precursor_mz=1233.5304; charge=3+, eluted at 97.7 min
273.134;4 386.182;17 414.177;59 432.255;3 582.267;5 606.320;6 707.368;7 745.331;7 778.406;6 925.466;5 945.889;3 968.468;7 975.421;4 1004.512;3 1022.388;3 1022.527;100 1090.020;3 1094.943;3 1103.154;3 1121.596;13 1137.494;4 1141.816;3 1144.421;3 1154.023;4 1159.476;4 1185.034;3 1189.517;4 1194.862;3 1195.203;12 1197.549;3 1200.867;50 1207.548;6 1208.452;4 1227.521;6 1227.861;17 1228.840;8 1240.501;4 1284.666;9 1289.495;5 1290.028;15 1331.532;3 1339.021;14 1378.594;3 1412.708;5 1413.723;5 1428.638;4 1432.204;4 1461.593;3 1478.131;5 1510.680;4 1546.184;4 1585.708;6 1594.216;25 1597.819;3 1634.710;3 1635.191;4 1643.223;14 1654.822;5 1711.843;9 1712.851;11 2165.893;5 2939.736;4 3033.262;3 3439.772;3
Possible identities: {"(ac)-AYHPAYTETMSMGGGS(ph)SHGGGQQYVPFATSSGSLR": 0.80, "(ac)-AYHPAYTETMSMGGGSS(ph)HGGGQQYVPFATSSGSLR": 0.10, "(ac)-AYHPAYTETMS(ph)MGGGSSHGGGQQYVPFATSSGSLR": 0.05}
Neutral mass: 3697.569 Da
Labelled peaks, taking the likeliest candidate: y(4) = 432.255, y(6) = 606.320, y(7) = 707.368, y(8) = 778.406, y(9) = 925.466, y(10) = 1022.527, y(11) = 1121.596, y(12) = 1284.666, y(13) = 1412.708, y(16) = 1654.822, y(17) = 1711.843, y(19)^2 = 968.468, y(23)^2 = 1137.494, b(3) = 414.177, b(5) = 582.267, b(6) = 745.331, b(8) = 975.421, b(24)^2 = 1289.495, b(25)^2 = 1339.021, y(10)-H2O = 1004.512, y(24)-H3PO4^2 = 1154.023, y(25)-H3PO4^2 = 1197.549, y(29)-H3PO4^2 = 1428.638, y(32)-H3PO4^2 = 1594.216, b(22)-H3PO4^2 = 1094.943, b(24)-H3PO4^2 = 1240.501, b(25)-H3PO4^2 = 1290.028, a(3) = 386.182, precursor-H3PO4^3 = 1200.867, precursor-H2O^3 = 1227.521, precursor-NH3^3 = 1227.861, y(13) isotope = 1413.723, y(17) isotope = 1712.851

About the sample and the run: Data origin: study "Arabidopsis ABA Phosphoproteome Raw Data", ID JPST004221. organism=Arabidopsis thaliana. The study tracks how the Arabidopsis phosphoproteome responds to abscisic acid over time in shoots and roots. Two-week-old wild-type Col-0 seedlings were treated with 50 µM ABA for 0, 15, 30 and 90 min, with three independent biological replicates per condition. Protein digestion was performed with trypsin. Fragmentation by HCD; spectra measured on Q Exactive.